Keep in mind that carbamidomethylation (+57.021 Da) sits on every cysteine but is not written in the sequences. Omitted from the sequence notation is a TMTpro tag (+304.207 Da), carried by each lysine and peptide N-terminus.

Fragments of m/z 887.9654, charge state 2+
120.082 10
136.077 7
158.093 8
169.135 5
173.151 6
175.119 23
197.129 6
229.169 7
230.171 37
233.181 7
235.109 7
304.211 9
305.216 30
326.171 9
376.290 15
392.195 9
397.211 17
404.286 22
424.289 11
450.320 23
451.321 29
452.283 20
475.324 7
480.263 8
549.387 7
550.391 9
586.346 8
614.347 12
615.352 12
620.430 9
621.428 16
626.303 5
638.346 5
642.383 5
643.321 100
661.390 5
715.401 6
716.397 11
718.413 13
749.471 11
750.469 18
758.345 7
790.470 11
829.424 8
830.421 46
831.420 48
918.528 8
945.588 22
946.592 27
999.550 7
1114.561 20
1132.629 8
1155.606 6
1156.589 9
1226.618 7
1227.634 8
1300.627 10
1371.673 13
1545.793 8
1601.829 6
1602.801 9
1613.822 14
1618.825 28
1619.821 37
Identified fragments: imm(F) = 120.082, imm(Y) = 136.077, y1-NH3 = 158.093, y1 = 175.119, intact tag = 305.216, a1 = 376.290, y3-NH3 = 392.195, b1 = 404.286, b2 = 475.324, y4 = 480.263, y5-NH3 = 626.303, y5 = 643.321, b4 = 661.390, b5 = 718.413, y6 = 758.345, b7 = 918.528, y10 = 1114.561, b9 = 1132.629, y12 = 1300.627, y13 = 1371.673
What it could be:
1. VAGEGLSVDYAFSR [90%]
Calculated monoisotopic mass: 1773.9222 Da
Matched intensity: 35%
Measured neutral mass: 1773.916 Da
Residues the ladder does not order: G3-E4, L6-S7, A11-S13

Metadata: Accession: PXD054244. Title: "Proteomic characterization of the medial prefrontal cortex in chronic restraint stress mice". The analysed material came from Mus musculus. Recorded for this sample: material: medial prefrontal cortex. Enzyme: trypsin. Which instrument? Orbitrap Fusion Lumos.